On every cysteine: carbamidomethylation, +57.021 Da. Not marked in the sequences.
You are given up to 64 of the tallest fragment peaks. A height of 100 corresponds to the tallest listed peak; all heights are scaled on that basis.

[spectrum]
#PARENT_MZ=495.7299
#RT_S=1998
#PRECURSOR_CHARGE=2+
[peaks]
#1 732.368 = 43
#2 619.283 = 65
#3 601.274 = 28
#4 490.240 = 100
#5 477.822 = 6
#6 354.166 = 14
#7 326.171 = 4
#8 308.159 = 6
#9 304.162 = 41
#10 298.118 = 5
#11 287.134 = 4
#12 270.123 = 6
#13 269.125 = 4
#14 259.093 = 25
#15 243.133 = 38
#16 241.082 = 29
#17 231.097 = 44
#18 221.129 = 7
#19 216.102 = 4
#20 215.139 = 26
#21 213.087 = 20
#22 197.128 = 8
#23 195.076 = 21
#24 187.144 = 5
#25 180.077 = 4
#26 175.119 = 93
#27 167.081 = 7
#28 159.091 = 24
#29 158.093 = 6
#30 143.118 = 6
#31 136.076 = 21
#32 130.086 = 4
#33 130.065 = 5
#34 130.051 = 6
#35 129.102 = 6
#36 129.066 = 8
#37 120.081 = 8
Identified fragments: {"175.119": "y1 +R", "304.162": "y2 +E", "490.240": "y3 +W", "619.283": "y4 +E", "243.133": "b2 +EI", "158.093": "y1-NH3", "287.134": "y2-NH3", "601.274": "y4-H2O", "354.166": "b3-H2O", "215.139": "a2", "231.097": "int(EE-CO)", "241.082": "int(EE-H2O)", "259.093": "int(EE)", "159.091": "imm. W"}
What it could be:
1. EIEEWER, 99%
Chemical formula: C43H63N11O16
Calculated mass: 989.4454 Da
Error: -0.2 ppm
Backbone bonds with an ion: 5 of 6
Protein: Uncharacterized bromodomain-containing protein 10 (BRD10, Q5HYC2)
Location: 281-287
Observed mass: 989.445 Da
Stretches of unproven order: E1-I2

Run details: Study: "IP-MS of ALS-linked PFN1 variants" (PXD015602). Taxonomy: Homo sapiens. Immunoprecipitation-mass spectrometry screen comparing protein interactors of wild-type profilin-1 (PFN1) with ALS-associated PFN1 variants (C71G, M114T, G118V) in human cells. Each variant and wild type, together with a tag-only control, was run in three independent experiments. Digestion of the proteins employed trypsin. MS2 spectra: HCD, acquired on Q Exactive.